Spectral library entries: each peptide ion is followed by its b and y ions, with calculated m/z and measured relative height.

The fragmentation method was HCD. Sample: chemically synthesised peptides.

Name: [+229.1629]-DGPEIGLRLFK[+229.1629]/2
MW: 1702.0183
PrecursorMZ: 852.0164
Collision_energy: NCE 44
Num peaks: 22
345.1971 100 b1
376.2757 65 y1
402.2186 35 b2
481.8211 3 y6(2+)
499.2714 7 b3
523.3442 42 y2
534.3060 14 b8(2+)
538.3631 22 y7(2+)
628.3140 77 b4
636.4282 36 y3
651.4108 9 y9(2+)
664.3822 3 b10(2+)
679.9215 82 y10(2+)
741.3980 22 b5
792.5293 6 y4
798.4195 25 b6
911.5035 13 b7
962.6348 12 y6
1067.6046 4 b8
1075.7189 14 y7
1301.8143 4 y9
1358.8357 43 y10

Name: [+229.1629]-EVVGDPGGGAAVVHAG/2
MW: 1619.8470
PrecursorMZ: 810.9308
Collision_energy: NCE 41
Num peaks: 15
284.1353 33 y3
359.2128 35 b1
383.2037 9 y4
458.2812 30 b2
482.2722 5 y5
557.3496 21 b3
614.3711 9 b4
729.3980 100 b5
883.4723 3 b7
892.4636 1 y11
940.4937 2 b8
997.5152 8 b9
1068.5522 8 b10
1139.5895 8 b11
1238.6578 3 b12

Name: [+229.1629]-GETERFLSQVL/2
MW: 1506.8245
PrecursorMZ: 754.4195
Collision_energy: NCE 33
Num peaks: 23
132.1019 3 y1
231.1703 10 y2
287.1917 5 b1
359.2289 2 y3
401.7165 11 b5(2+)
416.2343 12 b2
446.2609 2 y4
475.2507 5 b6(2+)
517.2819 3 b3
531.7927 11 b7(2+)
575.3087 10 b8(2+)
639.3380 100 b9(2+)
646.3245 12 b4
688.8722 90 b10(2+)
706.4134 1 y6
802.4257 3 b5
862.5145 10 y7
991.5571 2 y8
1062.5781 5 b7
1092.6047 8 y9
1149.6101 3 b8
1221.6473 2 y10
1277.6687 6 b9

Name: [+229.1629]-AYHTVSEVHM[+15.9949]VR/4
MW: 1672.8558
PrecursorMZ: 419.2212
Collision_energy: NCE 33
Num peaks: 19
175.1190 30 y1
274.1874 17 y2
279.6445 17 y4(2+)
301.1684 35 b3(2+)
301.2073 31 b1
329.1787 15 y5(2+)
351.6923 38 b4(2+)
421.2228 24 y3
437.2160 24 y7(2+)
444.7425 14 b6(2+)
464.2707 100 b2
486.7502 14 y8(2+)
509.2638 26 b7(2+)
537.2740 7 y9(2+)
558.2817 22 y4
558.7980 4 b8(2+)
601.3296 15 b3
657.3501 6 y5
873.4247 10 y7